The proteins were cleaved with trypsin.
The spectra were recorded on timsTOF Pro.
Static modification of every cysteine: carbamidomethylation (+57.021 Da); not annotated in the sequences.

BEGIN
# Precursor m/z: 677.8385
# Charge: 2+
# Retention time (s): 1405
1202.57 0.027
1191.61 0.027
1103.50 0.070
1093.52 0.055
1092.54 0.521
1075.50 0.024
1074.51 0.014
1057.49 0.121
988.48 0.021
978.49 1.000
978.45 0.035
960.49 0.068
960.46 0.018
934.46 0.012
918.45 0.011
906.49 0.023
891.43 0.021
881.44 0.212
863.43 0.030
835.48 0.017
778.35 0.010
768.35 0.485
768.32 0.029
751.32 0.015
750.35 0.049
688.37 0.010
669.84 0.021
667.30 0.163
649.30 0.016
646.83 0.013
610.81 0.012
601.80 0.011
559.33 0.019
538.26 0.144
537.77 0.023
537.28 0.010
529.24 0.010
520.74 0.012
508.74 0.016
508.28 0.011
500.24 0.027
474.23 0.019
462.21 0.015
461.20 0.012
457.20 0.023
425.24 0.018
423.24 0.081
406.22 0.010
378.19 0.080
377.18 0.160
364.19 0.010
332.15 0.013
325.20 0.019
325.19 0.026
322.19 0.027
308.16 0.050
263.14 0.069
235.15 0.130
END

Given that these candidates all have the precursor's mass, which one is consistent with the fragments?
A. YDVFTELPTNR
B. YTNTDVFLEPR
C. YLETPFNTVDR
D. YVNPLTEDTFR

D (YVNPLTEDTFR).

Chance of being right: 99%
Labelled peaks:
  235.15 a2
  263.14 b2
  322.19 y2
  325.19 int(NPL)
  377.18 b3
  423.24 y3
  457.20 b4-NH3
  474.23 b4
  537.77 y9-H2O(2+)
  538.26 y4
  649.30 y5-H2O
  667.30 y5
  688.37 b6
  750.35 y6-H2O
  751.32 y6-NH3
  768.35 y6
  863.43 y7-H2O
  881.44 y7
  960.49 y8-H2O
  978.49 y8
  1074.51 y9-H2O
  1075.50 y9-NH3
  1092.54 y9
  1191.61 y10